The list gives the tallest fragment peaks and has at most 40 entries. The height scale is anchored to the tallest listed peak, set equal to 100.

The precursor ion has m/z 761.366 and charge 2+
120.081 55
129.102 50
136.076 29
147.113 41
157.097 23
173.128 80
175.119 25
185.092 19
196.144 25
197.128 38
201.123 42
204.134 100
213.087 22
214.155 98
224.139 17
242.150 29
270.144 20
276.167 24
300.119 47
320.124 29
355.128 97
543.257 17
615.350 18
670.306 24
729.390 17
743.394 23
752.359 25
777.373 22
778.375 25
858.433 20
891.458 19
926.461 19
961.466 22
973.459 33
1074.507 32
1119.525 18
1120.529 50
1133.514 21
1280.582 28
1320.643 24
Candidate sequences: {"QIFGDYKTTIC(+47.98)GK": "90%"}
Modified residues: trioxidation on C11
Matched intensity: 50%
Bonds covered: 7 of 12
Species: Mus musculus
Precursor neutral mass: 1520.717 Da
Order taken from the database: Q1-I2, G4-D5, Y6-K7, T8-I10
Peak assignments: imm(F) = 120.081, y1-H2O = 129.102, imm(Y) = 136.076, y1 = 147.113, y2 = 204.134, a2 = 214.155, b2-H2O = 224.139, b2 = 242.150, FGD internal = 320.124, y3 = 355.128, b5-H2O = 543.257, y6 = 670.306, precursor-H2O++ = 752.359, y8 = 961.466, y10 = 1133.514, y11 = 1280.582

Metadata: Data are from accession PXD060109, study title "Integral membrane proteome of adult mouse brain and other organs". The sample originates from Mus musculus. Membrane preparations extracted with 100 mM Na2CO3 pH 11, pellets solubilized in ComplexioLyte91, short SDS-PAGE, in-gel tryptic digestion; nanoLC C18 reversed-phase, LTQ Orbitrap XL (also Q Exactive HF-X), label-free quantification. Conditions of this sample: genotype: wild type; material: forebrain; extract: integral membrane fraction (carbonate-extracted); time: adult. Peptides were produced with trypsin as the protease.